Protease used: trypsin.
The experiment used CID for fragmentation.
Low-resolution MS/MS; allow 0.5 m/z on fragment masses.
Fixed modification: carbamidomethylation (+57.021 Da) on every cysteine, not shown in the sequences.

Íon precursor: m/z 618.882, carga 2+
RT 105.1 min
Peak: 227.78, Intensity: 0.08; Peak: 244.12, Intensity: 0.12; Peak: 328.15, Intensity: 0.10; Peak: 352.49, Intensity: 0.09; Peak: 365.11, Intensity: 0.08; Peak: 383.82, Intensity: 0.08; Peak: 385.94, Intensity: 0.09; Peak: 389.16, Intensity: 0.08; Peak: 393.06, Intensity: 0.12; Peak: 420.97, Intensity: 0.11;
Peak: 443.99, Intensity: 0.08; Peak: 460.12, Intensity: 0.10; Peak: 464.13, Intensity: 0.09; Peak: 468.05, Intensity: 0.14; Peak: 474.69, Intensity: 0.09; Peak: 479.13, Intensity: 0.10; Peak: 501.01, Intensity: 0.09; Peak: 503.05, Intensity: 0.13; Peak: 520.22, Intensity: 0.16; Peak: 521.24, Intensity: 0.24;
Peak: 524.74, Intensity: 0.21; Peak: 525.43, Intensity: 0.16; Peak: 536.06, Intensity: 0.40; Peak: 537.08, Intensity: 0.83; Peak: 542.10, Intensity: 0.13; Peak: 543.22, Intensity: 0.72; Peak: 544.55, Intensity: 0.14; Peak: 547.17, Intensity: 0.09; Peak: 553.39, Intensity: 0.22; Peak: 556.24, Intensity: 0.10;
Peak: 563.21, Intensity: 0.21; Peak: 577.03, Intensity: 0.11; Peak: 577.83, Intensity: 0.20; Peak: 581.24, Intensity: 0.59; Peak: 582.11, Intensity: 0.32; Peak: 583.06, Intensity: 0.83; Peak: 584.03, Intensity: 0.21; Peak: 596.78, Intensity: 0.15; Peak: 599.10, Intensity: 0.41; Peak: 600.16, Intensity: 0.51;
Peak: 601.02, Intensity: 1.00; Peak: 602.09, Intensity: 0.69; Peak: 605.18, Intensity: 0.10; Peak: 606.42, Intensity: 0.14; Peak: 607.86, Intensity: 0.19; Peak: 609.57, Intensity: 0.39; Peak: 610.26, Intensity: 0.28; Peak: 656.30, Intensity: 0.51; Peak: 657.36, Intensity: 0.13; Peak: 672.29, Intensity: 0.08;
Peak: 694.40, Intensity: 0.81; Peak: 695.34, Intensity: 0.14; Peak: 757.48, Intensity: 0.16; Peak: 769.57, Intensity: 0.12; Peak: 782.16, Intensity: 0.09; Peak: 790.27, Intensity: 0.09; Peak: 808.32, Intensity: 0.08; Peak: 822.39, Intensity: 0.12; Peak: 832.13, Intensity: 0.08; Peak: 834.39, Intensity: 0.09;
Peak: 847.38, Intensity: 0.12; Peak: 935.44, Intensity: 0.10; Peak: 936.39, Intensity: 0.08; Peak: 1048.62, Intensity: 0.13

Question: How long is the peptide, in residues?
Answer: Its length is 13 residues.

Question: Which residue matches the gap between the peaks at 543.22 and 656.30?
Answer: The match is leucine or isoleucine (L/I): gap 113.08, residue mass 113.08.

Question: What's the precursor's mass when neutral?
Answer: With 1.00728 as the proton mass, (m/z − 1.00728) × 2 = 1235.749 Da.

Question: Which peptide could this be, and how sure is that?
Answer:
- PATPTIIGALLGL (high, 99%)

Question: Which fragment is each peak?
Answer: 694.40 = b7 | 543.22 = y6 | 581.24 = b6 | 656.30 = y7 | 609.57 = prec-H2O^2 | 563.21 = b6-H2O | 695.34 = b7 M+1 | 468.05 = b5 | 1048.62 = b11 | 657.36 = y7 M+1 | 822.39 = b9 | 769.57 = y8 | 935.44 = b10 | 936.39 = b10 M+1

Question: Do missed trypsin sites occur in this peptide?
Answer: The peptide contains none.

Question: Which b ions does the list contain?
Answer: b5, b6, b7, b9, b10 and b11.

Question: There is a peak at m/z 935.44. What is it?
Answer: The ion observed at m/z 935.44 is b10. It represents the first 10 residues (PATPTIIGAL), charge 1+.